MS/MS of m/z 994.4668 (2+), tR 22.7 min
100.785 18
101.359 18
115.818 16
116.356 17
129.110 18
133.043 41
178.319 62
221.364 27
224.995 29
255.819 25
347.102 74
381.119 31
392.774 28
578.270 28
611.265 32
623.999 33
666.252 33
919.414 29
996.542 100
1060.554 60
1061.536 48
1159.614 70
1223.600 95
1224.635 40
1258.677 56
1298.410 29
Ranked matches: {"GYC(cam)ADVVYPM(ox)AVVATAER": "60%"}
Neutral mass: 1986.919 Da
Marked peaks: 996.542 y10-CH4SO, 1223.600 y11, 347.102 C(cam)AD internal, 1159.614 y11-CH4SO, 1060.554 y10, 1258.677 y12-CH4SO, 133.043 immonium C(cam), 666.252 b6, 381.119 b3

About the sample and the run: Biological source: Xenopus laevis. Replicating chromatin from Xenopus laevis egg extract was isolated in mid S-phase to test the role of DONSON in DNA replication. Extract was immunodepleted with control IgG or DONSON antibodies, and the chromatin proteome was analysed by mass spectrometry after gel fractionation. Sample details: material: egg extract replicating chromatin; fraction: band 09. The digest was prepared with trypsin. MS instrument: Orbitrap Fusion Lumos.